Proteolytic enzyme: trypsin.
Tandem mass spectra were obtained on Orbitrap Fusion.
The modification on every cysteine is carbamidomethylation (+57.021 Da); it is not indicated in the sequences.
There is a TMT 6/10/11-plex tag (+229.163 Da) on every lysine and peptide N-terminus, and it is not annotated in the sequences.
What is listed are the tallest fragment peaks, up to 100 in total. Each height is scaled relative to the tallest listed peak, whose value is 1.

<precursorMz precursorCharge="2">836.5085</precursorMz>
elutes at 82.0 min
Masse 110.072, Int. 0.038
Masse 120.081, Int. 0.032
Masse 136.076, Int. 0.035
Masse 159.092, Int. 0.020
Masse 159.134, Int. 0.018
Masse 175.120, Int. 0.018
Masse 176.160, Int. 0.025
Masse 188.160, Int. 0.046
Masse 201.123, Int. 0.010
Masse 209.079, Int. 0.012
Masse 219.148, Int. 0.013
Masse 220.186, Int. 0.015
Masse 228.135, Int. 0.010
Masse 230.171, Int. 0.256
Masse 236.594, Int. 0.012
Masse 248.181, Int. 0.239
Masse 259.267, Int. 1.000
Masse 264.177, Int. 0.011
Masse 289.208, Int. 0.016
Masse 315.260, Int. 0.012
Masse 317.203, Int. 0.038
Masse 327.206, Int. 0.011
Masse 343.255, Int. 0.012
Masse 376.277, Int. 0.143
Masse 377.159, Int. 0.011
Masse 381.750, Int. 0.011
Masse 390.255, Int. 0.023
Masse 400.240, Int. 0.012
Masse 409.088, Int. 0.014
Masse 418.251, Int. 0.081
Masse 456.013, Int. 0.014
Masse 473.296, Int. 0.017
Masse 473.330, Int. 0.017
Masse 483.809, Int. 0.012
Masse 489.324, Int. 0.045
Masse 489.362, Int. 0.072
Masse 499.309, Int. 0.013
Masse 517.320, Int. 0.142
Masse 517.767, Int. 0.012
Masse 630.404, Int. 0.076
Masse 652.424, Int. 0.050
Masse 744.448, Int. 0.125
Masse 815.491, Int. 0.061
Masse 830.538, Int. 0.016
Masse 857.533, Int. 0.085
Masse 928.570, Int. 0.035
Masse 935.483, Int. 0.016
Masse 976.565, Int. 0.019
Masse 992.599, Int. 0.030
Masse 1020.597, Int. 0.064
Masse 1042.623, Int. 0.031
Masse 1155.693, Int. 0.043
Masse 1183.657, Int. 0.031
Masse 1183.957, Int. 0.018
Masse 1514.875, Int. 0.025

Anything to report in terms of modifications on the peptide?
None.

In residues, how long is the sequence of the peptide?
Residue count: 10.

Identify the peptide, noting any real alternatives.
STVINLYYLK, near certain

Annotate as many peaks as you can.
136.076 [imm(Y)], 230.171 [whole tag], 289.208 [a1], 317.203 [b1], 327.206 [internal-VIN], 376.277 [y1], 390.255 [a2], 400.240 [b2-18], 418.251 [b2], 489.324 [a3], 489.362 [y2], 499.309 [b3-18], 517.320 [b3], 630.404 [b4], 652.424 [y3], 744.448 [b5], 815.491 [y4], 857.533 [b6], 928.570 [y5], 992.599 [a7], 1020.597 [b7], 1042.623 [y6], 1155.693 [y7], 1183.657 [b8]

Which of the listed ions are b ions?
b1, b2, b3, b4, b5, b6, b7 and b8.

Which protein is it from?
Uncharacterized protein YdgB (ydgB, P96700), residues 3 to 12.

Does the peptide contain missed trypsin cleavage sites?
None were missed.